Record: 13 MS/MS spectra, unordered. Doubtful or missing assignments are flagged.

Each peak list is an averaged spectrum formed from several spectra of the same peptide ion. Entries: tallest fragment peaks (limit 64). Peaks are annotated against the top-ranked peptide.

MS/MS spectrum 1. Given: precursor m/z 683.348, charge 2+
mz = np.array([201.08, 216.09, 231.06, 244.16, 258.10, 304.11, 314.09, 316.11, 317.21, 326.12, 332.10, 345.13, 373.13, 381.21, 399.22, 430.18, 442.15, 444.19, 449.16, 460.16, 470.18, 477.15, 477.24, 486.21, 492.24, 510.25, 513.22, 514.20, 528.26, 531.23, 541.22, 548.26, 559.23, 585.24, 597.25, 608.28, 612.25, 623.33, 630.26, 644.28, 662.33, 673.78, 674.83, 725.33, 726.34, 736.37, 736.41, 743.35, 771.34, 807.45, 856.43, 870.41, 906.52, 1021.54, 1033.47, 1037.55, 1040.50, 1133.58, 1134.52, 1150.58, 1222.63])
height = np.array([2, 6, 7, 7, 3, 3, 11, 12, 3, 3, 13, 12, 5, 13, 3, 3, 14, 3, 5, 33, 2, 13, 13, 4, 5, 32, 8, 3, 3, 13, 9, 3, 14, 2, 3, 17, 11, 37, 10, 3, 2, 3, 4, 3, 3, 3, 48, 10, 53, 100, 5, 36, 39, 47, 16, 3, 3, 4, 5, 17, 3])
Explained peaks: 381.21 = y3, 510.25 = y4, 623.33 = y5, 736.41 = y6, 807.45 = y7, 906.52 = y8, 1021.54 = y9, 1150.58 = y10, 216.09 = b3, 345.13 = b4, 460.16 = b5, 559.23 = b6, 630.26 = b7, 743.35 = b8, 856.43 = b9, 492.24 = y4-H2O, 442.15 = b5-H2O, 541.22 = b6-H2O, 612.25 = b7-H2O, 725.33 = b8-H2O, 531.23 = a6, 201.08 = internal AE, 258.10 = internal GAE, 316.11 = internal AED, 373.13 = internal GAED, 399.22 = internal DVAL
Call: SGAEDVALIEYAK - 0.99
Mods: none

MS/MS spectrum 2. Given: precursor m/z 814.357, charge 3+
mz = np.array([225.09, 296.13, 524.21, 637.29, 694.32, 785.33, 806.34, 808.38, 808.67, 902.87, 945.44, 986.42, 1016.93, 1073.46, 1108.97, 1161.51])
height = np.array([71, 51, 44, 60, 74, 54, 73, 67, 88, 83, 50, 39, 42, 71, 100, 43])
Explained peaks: 808.38 = y6, 945.44 = y7, 1161.51 = y9, 902.87 = y14 2+, 1073.46 = y17 2+, 1108.97 = y18 2+, 785.33 = y19 3+, 225.09 = b2, 296.13 = b3, 524.21 = b5, 637.29 = b6, 694.32 = b7, 986.42 = b9, 808.67 = precursor-NH3 3+
Call: SHANNLGYEYMSEHNNEIYR - 0.90
Mods: none

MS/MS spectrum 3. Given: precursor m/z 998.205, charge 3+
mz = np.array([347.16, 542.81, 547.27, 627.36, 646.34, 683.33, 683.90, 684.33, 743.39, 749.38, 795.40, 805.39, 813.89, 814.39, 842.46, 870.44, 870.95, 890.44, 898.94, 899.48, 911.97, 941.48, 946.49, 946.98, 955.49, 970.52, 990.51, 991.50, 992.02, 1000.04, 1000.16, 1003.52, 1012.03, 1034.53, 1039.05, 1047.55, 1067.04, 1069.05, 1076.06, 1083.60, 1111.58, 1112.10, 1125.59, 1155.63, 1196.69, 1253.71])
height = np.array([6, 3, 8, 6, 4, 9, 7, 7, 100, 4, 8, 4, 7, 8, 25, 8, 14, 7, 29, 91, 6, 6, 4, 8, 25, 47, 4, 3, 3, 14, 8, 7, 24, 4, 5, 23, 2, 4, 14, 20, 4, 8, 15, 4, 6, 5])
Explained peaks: 347.16 = y3, 547.27 = y5, 646.34 = y6, 743.39 = y7, 842.46 = y8, 899.48 = y9, 970.52 = y10, 1083.60 = y11, 1196.69 = y12, 1253.71 = y13, 627.36 = y13 2+, 683.90 = y14 2+, 1155.63 = y22 2+, 683.33 = b7, 749.38 = b14 2+, 813.89 = b15 2+, 870.44 = b16 2+, 898.94 = b17 2+, 955.49 = b18 2+, 1012.03 = b19 2+, 1047.55 = b20 2+, 1076.06 = b21 2+, 1125.59 = b22 2+, 946.49 = b18-H2O 2+, 1003.52 = b19-NH3 2+, 1067.04 = b21-H2O 2+, 684.33 = b7 13C, 814.39 = b15 2+ 13C, 870.95 = b16 2+ 13C, 946.98 = b18-H2O 2+ 13C
Call: SIAPENAPSKPEYLEIGIIAGVPVSIN(+0.98)GR - 0.90
Mods: deamidation on N27

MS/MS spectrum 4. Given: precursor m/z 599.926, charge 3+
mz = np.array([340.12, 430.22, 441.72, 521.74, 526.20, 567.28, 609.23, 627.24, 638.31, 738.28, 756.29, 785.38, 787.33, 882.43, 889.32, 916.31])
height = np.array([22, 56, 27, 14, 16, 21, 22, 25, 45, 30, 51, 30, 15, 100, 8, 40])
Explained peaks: 430.22 = y4, 567.28 = y5, 638.31 = y6, 785.38 = y7, 882.43 = y8, 441.72 = y8 2+, 521.74 = y9 2+, 787.33 = y13 2+, 340.12 = b3, 526.20 = b4, 627.24 = b5, 756.29 = b6, 916.31 = b7, 609.23 = b5-H2O, 738.28 = b6-H2O
Call: SHDWTEC(+57.02)PFAHPGEK - 0.99
Mods: carbamidomethylation on C7

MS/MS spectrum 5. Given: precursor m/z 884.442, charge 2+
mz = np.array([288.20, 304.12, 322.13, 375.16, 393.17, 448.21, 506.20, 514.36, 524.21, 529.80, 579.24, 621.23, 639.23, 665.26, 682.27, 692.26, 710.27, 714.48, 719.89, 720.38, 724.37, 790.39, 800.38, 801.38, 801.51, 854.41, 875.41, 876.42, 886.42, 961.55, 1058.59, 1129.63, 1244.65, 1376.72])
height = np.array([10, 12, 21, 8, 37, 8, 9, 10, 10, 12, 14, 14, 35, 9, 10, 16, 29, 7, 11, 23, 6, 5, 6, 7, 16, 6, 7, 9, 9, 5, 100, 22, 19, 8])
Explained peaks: 288.20 = y2, 514.36 = y4, 714.48 = y6, 801.51 = y7, 961.55 = y8, 1058.59 = y9, 529.80 = y9 2+, 1129.63 = y10, 1244.65 = y11, 322.13 = b3, 393.17 = b4, 524.21 = b5, 639.23 = b6, 710.27 = b7, 375.16 = b4-H2O, 506.20 = b5-H2O, 621.23 = b6-H2O, 692.26 = b7-H2O, 682.27 = a7, 875.41 = precursor-H2O 2+
Call: SSFAMDAPC(+57.02)STVLILR - 0.99
Mods: carbamidomethylation on C9

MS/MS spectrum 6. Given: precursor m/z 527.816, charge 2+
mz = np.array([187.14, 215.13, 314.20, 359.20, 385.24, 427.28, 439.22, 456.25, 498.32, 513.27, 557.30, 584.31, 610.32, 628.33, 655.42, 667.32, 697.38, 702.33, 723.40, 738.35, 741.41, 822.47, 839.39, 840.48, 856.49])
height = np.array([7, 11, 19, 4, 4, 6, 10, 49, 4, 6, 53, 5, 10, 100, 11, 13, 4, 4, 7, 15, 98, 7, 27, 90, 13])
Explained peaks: 359.20 = y3, 456.25 = y4, 557.30 = y5, 628.33 = y6, 741.41 = y7, 840.48 = y8, 215.13 = b2, 314.20 = b3, 427.28 = b4, 498.32 = b5, 439.22 = y4-NH3, 610.32 = y6-H2O, 723.40 = y7-H2O, 822.47 = y8-H2O, 187.14 = a2, 385.24 = internal VLAT
Call: TIVLATPPSR - 0.99
Mods: none

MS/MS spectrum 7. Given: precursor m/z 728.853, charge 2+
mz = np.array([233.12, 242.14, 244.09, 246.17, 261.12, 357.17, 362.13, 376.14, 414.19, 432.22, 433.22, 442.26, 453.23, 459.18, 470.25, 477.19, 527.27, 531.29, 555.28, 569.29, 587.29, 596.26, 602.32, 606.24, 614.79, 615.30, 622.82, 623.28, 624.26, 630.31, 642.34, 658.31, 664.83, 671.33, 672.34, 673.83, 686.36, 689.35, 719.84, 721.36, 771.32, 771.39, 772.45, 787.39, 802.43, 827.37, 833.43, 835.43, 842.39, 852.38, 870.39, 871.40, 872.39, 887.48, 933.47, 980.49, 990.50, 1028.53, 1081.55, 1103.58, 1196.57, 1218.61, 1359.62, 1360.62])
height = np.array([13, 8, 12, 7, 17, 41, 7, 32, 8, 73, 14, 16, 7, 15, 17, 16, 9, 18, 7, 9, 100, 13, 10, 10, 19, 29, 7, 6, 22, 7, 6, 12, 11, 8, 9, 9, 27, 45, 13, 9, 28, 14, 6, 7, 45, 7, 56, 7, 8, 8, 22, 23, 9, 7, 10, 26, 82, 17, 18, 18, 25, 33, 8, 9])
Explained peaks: 587.29 = y5, 686.36 = y6, 833.43 = y7, 980.49 = y8, 1081.55 = y9, 1196.57 = y10, 1359.62 = y11, 261.12 = b2, 376.14 = b3, 477.19 = b4, 624.26 = b5, 771.32 = b6, 870.39 = b7, 569.29 = y5-H2O, 459.18 = b4-H2O, 606.24 = b5-H2O, 852.38 = b7-H2O, 233.12 = a2, 596.26 = a5, 842.39 = a7, 719.84 = precursor-H2O 2+, 871.40 = b7 13C, 872.39 = b7 13C2, 1360.62 = y11 13C
Call: PYDTFFVPEDVK - 0.99
Mods: none

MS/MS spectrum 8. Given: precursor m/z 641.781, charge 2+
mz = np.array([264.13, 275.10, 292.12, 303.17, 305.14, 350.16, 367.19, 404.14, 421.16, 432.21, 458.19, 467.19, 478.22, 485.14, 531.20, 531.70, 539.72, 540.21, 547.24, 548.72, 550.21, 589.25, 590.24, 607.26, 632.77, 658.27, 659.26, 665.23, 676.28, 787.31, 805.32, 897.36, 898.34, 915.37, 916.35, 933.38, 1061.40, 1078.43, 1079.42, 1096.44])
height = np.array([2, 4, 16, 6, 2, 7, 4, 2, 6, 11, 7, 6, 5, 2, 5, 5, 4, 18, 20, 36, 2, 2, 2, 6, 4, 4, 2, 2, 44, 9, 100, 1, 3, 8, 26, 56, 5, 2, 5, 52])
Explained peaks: 303.17 = y2, 432.21 = y3, 547.24 = y4, 676.28 = y5, 805.32 = y6, 933.38 = y7, 467.19 = y7 2+, 1096.44 = y8, 548.72 = y8 2+, 350.16 = b3, 478.22 = b4, 607.26 = b5, 658.27 = y5-H2O, 659.26 = y5-NH3, 787.31 = y6-H2O, 915.37 = y7-H2O, 916.35 = y7-NH3, 458.19 = y7-H2O 2+, 1078.43 = y8-H2O, 1079.42 = y8-NH3, 539.72 = y8-H2O 2+, 540.21 = y8-NH3 2+, 589.25 = b5-H2O, 590.24 = b5-NH3, 632.77 = precursor-H2O 2+, 264.13 = internal YQ-CO, 292.12 = internal YQ, 421.16 = internal YQE, 550.21 = internal YQEE
Call: SVYQEEDEQR - 0.99
Mods: none

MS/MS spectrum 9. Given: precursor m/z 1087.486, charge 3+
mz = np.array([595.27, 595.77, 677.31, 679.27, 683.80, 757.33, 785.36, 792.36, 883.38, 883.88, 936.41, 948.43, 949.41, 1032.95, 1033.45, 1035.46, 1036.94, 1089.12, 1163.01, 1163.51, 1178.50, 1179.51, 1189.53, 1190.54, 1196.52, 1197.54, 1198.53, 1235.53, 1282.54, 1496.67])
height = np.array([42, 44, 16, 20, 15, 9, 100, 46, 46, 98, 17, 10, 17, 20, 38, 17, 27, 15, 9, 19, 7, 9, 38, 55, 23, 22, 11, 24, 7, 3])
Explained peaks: 785.36 = y8, 948.43 = y9, 1035.46 = y10, 1189.53 = y12, 595.27 = y12 2+, 883.38 = y17 2+, 1032.95 = y20 2+, 1163.01 = y22 2+, 679.27 = b6, 792.36 = b7, 936.41 = b9, 1196.52 = b11, 1179.51 = b11-NH3, 595.77 = y12 2+ 13C, 1033.45 = y20 2+ 13C, 1163.51 = y22 2+ 13C, 1190.54 = y12 13C
Call: SFNAMQLGSPYPAMPGMQYPGSYPGGPMGNR - 0.90
Mods: none

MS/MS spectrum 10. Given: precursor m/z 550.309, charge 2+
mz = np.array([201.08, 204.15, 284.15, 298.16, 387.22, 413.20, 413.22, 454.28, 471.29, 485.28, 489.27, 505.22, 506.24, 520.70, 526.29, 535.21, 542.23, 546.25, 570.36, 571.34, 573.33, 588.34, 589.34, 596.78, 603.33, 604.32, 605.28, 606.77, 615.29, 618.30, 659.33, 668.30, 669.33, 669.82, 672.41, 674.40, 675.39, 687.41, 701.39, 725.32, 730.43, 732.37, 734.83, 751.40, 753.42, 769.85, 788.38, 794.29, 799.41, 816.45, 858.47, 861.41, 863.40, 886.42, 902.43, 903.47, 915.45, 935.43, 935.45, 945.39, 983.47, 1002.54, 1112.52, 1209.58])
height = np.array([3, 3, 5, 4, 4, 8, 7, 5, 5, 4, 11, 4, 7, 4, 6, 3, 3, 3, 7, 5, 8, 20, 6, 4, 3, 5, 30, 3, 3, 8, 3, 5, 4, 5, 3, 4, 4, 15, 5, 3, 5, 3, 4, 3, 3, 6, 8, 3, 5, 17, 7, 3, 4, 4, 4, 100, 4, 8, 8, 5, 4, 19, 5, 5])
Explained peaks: 489.27 = y4, 588.34 = y5, 687.41 = y6, 816.45 = y7, 903.47 = y8, 1002.54 = y9, 284.15 = b3, 413.20 = b4, 799.41 = y7-NH3, 589.34 = y5 13C
Call: PVSEVVNISR - 0.99
Mods: none

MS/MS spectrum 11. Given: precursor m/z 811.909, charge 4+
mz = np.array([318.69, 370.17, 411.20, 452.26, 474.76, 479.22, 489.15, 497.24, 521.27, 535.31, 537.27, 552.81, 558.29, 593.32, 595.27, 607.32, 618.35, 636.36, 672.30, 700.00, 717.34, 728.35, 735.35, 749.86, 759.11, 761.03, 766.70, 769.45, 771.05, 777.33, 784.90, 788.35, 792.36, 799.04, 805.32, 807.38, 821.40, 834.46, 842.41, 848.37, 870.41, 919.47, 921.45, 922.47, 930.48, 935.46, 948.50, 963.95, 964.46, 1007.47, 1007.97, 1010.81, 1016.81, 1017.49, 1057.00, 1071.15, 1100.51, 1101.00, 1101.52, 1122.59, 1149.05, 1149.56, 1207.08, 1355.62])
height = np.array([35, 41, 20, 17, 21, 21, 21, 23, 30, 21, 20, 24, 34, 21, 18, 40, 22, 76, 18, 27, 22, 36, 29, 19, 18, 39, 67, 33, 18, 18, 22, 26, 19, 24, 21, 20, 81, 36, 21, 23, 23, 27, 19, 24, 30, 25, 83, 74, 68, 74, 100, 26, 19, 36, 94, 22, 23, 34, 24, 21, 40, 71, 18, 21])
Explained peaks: 521.27 = y4, 821.40 = y6, 411.20 = y6 2+, 728.35 = y11 2+, 784.90 = y12 2+, 842.41 = y13 2+, 1007.47 = y16 2+, 1057.00 = y17 2+, 1100.51 = y18 2+, 1149.05 = y19 2+, 870.41 = y22 3+, 1355.62 = y23 2+, 1016.81 = y26 3+, 535.31 = b5, 636.36 = b6, 834.46 = b8, 948.50 = b9, 963.95 = b18 2+, 618.35 = b6-H2O, 930.48 = b9-H2O, 807.38 = precursor-H2O 4+, 964.46 = b18 2+ 13C, 1007.97 = y16 2+ 13C, 1101.00 = y18 2+ 13C, 1149.56 = y19 2+ 13C
Call: PVPIQTPTNPSVSDQDLHQQQLWNFAQR - 0.99
Mods: none

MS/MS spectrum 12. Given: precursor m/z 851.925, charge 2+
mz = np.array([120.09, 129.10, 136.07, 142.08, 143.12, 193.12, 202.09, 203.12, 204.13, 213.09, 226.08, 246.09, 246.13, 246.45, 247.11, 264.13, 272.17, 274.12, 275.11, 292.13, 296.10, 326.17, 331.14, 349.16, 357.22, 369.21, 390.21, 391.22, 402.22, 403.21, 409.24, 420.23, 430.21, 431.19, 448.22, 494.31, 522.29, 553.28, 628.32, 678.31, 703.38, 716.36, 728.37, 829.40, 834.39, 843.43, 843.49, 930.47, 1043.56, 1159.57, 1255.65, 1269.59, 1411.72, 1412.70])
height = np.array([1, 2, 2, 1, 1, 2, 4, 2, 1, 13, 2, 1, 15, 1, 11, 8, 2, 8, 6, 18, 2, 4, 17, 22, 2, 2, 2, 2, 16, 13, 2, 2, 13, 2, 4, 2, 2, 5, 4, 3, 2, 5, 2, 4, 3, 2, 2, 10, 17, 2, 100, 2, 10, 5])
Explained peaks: 390.21 = y3, 553.28 = y4, 716.36 = y5, 829.40 = y6, 930.47 = y7, 1043.56 = y8, 522.29 = y8 2+, 1255.65 = y10, 628.32 = y10 2+, 1411.72 = y12, 292.13 = b2, 349.16 = b3, 448.22 = b4, 274.12 = b2-H2O, 275.11 = b2-NH3, 331.14 = b3-H2O, 430.21 = b4-H2O, 431.19 = b4-NH3, 264.13 = a2, 420.23 = a4, 843.43 = precursor-NH3 2+, 213.09 = internal PD, 326.17 = internal PDL, 703.38 = internal PDLTLY, 136.07 = immonium Y
Call: QYGVPDLTLYYSQR - 0.99
Mods: none

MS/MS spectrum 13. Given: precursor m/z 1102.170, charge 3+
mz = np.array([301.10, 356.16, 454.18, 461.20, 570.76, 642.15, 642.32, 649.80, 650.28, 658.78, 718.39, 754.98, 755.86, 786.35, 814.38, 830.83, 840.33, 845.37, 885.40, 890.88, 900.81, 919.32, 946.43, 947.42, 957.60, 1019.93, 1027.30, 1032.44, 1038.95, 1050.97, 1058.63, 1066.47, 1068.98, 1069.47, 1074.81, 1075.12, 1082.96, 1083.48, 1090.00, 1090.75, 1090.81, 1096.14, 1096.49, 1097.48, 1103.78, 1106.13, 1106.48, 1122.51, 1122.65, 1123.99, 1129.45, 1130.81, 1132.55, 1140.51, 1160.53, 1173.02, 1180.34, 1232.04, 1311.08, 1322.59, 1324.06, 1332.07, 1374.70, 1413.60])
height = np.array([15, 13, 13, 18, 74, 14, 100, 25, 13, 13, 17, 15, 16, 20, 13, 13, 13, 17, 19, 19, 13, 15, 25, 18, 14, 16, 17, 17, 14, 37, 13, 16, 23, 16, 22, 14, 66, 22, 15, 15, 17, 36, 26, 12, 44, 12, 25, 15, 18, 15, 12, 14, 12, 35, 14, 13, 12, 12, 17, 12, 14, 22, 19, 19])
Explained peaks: 642.32 = y6, 885.40 = y9, 1140.51 = y12, 570.76 = y12 2+, 649.80 = y14 2+, 1413.60 = y15, 1123.99 = y23 2+, 786.35 = b8, 1122.51 = y12-H2O, 1096.14 = precursor-H2O 3+, 1096.49 = precursor-NH3 3+
Call: SSN(+0.98)GLPQTGGASFGSSNEVLDGTPTGDGAPGQGQR - 0.50

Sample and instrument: Taxon: Zea mays. Note that fragmentation was by CID.